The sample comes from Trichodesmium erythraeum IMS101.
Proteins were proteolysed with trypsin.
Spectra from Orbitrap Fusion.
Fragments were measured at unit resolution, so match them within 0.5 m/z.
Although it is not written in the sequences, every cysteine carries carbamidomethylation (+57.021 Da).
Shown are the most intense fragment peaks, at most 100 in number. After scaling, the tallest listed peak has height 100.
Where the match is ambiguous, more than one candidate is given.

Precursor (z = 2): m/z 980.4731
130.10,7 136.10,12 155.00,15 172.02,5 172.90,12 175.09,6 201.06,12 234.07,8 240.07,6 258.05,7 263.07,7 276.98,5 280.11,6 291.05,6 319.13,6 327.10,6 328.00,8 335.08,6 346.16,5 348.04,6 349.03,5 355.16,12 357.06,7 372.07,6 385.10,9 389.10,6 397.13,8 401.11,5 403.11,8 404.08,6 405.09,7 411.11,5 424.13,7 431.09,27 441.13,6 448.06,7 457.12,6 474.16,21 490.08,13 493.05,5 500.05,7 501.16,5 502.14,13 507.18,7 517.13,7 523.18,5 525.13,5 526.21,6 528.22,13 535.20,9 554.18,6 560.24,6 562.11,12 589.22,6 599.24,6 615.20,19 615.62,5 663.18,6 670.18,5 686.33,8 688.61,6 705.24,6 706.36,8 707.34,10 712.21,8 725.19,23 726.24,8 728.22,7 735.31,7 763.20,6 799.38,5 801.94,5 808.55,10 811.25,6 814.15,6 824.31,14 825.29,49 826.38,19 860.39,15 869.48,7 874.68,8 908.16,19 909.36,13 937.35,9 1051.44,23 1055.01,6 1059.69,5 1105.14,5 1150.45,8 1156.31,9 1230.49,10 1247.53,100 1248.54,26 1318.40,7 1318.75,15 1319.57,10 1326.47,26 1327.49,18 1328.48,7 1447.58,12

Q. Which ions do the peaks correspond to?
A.
mz,ion
234.07,y_2+ +SK
397.13,y_3+ +Y
528.22,y_4+ +M
615.20,y_5+ +S
728.22,y_6+ +L
825.29,y_7+ +P
1156.31,y_10+ +SED
1326.47,y_12+ +GL
937.35,y_17++
201.06,b_2+ +SL
258.05,b_3+ +G
372.07,b_4+ +N
535.20,b_5+ +Y
130.10,y_1-NH3+
1051.44,y_9-H2O+
240.07,b_3-H2O+
355.16,b_4-NH3+
517.13,b_5-H2O+
172.90,a_2+
507.18,a_5+
663.18,a_7+
136.10,imm. Y
826.38,y_7+ isotope

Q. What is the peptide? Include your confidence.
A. SLGNYVGLSEDPLSMYSK
Probability: 99%
Could also be: none in contention

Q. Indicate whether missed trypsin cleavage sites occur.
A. None were missed.